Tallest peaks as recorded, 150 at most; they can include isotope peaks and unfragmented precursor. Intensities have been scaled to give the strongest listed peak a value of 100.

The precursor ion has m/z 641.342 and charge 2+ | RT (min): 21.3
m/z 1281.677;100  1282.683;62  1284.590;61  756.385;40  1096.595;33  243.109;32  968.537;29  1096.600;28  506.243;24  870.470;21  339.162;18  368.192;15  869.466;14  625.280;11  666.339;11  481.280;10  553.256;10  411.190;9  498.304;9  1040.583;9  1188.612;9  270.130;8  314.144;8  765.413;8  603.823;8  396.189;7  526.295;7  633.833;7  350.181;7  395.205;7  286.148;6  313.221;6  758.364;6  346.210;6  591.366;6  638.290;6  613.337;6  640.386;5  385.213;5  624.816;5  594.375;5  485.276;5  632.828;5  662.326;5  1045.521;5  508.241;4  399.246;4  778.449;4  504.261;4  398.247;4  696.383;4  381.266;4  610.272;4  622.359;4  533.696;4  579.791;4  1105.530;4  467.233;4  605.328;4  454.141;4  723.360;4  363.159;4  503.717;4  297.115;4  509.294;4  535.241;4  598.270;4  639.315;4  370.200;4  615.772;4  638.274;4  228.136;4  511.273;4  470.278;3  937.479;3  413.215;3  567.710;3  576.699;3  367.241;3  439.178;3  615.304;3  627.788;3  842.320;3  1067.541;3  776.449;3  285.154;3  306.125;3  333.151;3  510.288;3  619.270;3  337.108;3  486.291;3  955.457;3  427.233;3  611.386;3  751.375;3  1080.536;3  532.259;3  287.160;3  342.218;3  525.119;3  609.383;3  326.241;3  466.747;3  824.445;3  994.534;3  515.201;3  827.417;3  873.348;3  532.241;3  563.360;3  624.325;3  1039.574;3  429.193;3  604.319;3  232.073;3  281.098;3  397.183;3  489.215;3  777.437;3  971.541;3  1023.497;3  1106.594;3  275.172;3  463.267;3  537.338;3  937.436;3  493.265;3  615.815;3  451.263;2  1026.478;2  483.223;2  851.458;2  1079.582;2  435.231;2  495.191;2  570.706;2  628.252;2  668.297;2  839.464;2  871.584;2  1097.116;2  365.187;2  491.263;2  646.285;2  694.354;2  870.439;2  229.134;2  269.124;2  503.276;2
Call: GQGAVLIHC(cam)AAGK, very strong
Formula: C54H92N18O16S; Monoisotopic mass: 1280.6659 Da; Matched intensity: 41%; Bond coverage: 8 of 12; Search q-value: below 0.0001; Organism: Caulobacter vibrioides; Measured neutral mass: 1280.669 Da; Order taken from the database: G1-Q2, I7-H8, A11-K13
Peak identities: 228.136 = GAV internal, 243.109 = b3, 275.172 = y3, 297.115 = b4-NH3, 314.144 = b4, 346.210 = y4, 395.205 = b5-H2O, 396.189 = b5-NH3, 413.215 = b5, 435.231 = y8++, 489.215 = y5-NH3, 498.304 = a6, 504.261 = b10++, 506.243 = y5, 526.295 = b6, 622.359 = b7-NH3, 632.828 = precursor-NH3++, 756.385 = y7, 776.449 = b8, 869.466 = y8, 968.537 = y9, 1039.574 = y10, 1079.582 = y11-NH3, 1096.595 = y11, 1281.677 = precursor, 1282.683 = precursor isotope

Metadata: The biological source of the sample is Caulobacter vibrioides NA1000. The enzyme used for digestion was trypsin. The mass spectrometer used for acquisition was timsTOF Pro.